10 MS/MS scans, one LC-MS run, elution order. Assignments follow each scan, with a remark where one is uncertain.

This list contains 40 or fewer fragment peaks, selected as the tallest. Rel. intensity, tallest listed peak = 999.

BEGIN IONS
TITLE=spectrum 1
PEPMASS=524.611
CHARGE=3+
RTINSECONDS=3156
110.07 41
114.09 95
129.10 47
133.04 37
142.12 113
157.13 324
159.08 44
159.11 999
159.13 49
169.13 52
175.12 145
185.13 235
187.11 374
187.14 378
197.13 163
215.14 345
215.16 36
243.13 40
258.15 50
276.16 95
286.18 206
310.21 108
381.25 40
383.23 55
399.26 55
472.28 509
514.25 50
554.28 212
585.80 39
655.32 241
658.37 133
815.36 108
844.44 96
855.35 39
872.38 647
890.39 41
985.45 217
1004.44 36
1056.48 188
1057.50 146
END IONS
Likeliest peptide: IEEAALTGESVPVEK
Conf.: 0.99
What each peak is:
129.10  y1-H2O+
215.14  a2+
243.13  b2+
258.15  y2-H2O+
276.16  y2+
286.18  y5++
383.23  int(SVPV)
472.28  y4+
514.25  b5+
658.37  y6+
844.44  y8+

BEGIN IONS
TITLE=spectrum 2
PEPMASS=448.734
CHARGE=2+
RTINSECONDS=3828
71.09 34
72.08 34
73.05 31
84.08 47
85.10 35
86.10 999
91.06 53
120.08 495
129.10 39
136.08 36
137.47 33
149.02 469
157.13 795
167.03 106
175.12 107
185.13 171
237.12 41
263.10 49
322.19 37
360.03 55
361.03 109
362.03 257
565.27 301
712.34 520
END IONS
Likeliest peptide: ALFDQFR
Conf.: 0.98
What each peak is:
86.10  Imm-L/I
120.08  Imm-F
157.13  a2+
175.12  y1+
185.13  b2+
263.10  int(FD)
322.19  y2+
565.27  y4+
712.34  y5+

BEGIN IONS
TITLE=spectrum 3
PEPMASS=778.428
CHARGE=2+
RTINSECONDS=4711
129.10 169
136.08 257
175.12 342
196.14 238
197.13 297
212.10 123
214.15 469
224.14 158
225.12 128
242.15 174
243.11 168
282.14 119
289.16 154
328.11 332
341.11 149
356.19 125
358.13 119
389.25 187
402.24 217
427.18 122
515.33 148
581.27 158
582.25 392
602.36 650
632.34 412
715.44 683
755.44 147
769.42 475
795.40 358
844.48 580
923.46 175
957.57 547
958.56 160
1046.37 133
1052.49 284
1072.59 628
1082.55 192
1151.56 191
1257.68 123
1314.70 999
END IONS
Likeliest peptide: QLGGQDLEISIINR
Conf.: 0.99
What each peak is:
175.12  y1+
214.15  a2+
224.14  b2-H2O+
225.12  b2-NH3+
242.15  b2+
243.11  int(GGQ)
282.14  b3-NH3+
289.16  y2+
356.19  b4+
358.13  int(GGQD)
402.24  y3+
515.33  y4+
581.27  b6-H2O+
582.25  b6-NH3+
602.36  y5+
715.44  y6+
769.42  parent-H2O++
844.48  y7+
957.57  y8+
1072.59  y9+
1257.68  y11+
1314.70  y12+

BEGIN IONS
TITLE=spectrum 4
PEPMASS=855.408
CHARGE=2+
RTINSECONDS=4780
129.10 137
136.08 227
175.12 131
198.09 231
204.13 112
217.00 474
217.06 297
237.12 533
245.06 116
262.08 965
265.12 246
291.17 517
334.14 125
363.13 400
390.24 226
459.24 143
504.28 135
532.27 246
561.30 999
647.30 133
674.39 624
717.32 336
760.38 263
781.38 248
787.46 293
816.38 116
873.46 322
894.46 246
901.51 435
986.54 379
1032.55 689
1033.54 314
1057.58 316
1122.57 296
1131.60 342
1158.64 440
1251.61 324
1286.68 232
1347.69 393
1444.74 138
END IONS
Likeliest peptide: M(ox)NTSEVMNIIGNVSGK
Conf.: 0.90
What each peak is:
129.10  y1-H2O+
198.09  b2-CH4SO+
204.13  y2+
245.06  b2-NH3+
262.08  b2+
291.17  y3+
363.13  b3+
390.24  y4+
504.28  y5+
561.30  y6+
674.39  y7+
787.46  y8+
901.51  y9+
1032.55  y10+
1131.60  y11+
1347.69  y13+

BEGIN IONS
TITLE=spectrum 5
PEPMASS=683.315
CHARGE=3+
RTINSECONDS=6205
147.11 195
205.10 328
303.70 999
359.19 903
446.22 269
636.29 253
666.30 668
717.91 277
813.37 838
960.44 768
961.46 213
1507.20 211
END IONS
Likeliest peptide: VEGNVNFDNVFFGYSPDK
Conf.: 0.90
What each peak is:
147.11  y1+
205.10  int(FG)
359.19  y3+
446.22  y4+
666.30  y6+
813.37  y7+
960.44  y8+

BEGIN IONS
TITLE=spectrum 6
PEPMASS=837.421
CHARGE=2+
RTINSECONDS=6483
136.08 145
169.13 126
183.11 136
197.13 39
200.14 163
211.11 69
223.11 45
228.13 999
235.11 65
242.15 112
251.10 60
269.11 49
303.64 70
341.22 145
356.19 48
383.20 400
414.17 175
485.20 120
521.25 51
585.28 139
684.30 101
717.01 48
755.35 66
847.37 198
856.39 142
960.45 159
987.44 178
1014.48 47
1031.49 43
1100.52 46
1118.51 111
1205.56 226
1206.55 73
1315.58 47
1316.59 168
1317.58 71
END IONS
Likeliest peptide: INIQSSAIFDAMHNL
Conf.: 0.99
What each peak is:
200.14  a2+
211.11  b2-NH3+
228.13  b2+
242.15  int(IQ)
269.11  int(MH)
341.22  b3+
356.19  int(NIQ)
383.20  y3+
585.28  y5+
847.37  y7+
960.45  y8+
1014.48  y9-NH3+
1031.49  y9+
1100.52  y10-H2O+
1118.51  y10+
1205.56  y11+
1316.59  y12-NH3+

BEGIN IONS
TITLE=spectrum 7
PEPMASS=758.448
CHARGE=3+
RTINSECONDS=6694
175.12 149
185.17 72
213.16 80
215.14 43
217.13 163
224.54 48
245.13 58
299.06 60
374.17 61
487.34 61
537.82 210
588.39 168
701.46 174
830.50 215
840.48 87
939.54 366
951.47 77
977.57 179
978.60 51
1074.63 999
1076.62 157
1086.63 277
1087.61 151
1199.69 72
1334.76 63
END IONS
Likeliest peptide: KIVLDVDGVFLPFELTAIKR
Conf.: 0.99
What each peak is:
175.12  y1+
185.17  int(IV-CO)
213.16  int(IV)
215.14  int(LT)
217.13  int(PF-CO)
245.13  int(PF)
374.17  int(PFE)
487.34  y4+
537.82  y9++
588.39  y5+
701.46  y6+
830.50  y7+
840.48  b8+
939.54  b9+
977.57  y8+
1074.63  y9+
1086.63  b10+
1199.69  b11+
1334.76  y11+

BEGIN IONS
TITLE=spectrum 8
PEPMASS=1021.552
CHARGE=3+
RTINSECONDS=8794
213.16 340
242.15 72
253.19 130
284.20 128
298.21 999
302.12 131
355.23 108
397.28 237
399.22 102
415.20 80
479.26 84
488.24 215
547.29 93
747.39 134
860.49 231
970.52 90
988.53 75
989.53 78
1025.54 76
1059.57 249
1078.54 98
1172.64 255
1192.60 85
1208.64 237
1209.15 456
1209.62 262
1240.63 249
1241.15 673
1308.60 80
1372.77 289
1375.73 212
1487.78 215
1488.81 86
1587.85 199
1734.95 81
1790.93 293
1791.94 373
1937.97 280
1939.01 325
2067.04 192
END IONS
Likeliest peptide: AIIVADPGM(ox)LQFGFVDTVLAQLSLRDEK
Conf.: 0.90
What each peak is:
284.20  int(IVA)
298.21  b3+
302.12  int(PGM(ox))
397.28  b4+
415.20  int(PGM(ox)L)
547.29  y4+
747.39  y6+
860.49  y7+
970.52  y8-H2O+
988.53  y8+
989.53  y8+ isotope
1059.57  y9+
1172.64  y10+
1208.64  y22-CH4SO++
1209.15  y22-CH4SO++ isotope
1240.63  y22++
1372.77  y12+
1487.78  y13+
1790.93  y16+
1791.94  y16+ isotope

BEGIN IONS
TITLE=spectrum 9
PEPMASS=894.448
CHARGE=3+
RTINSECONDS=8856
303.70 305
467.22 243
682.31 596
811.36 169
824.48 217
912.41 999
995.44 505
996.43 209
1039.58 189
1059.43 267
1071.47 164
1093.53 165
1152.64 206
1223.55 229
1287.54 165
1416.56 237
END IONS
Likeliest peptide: GILGELQLSQIIEDIM(ox)TESQYER
Conf.: 0.90
What each peak is:
467.22  y3+
682.31  y5+
811.36  y6+
824.48  b8+
912.41  y7+
995.44  y8-CH4SO+
1039.58  b10+
1059.43  y8+
1152.64  b11+
1223.55  y10-CH4SO+
1287.54  y10+

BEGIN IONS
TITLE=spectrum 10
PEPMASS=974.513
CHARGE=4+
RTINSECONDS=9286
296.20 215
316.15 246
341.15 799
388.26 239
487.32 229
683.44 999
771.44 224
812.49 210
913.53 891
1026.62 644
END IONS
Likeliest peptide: SVIDSIADYLDGDLNKIVYTPNEYAVLTEPVVLQK
Conf.: 0.60
What each peak is:
296.20  int(PVV)
316.15  int(IDS)
341.15  int(PNE)
388.26  y3+
487.32  y4+
683.44  y6+
812.49  y7+
913.53  y8+
1026.62  y9+

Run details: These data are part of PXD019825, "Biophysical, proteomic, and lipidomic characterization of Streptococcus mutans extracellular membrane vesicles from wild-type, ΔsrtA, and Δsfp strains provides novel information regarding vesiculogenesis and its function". The sample was prepared from Streptococcus mutans serotype C. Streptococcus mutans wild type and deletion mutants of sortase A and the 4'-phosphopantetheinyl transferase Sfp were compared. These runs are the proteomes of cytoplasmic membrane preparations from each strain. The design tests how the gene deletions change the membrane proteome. Experimental condition: material: cytoplasmic membrane; medium: Terleckyj defined medium; genotype: sfp deletion. Digestion protease: trypsin. MS used: Q Exactive HF.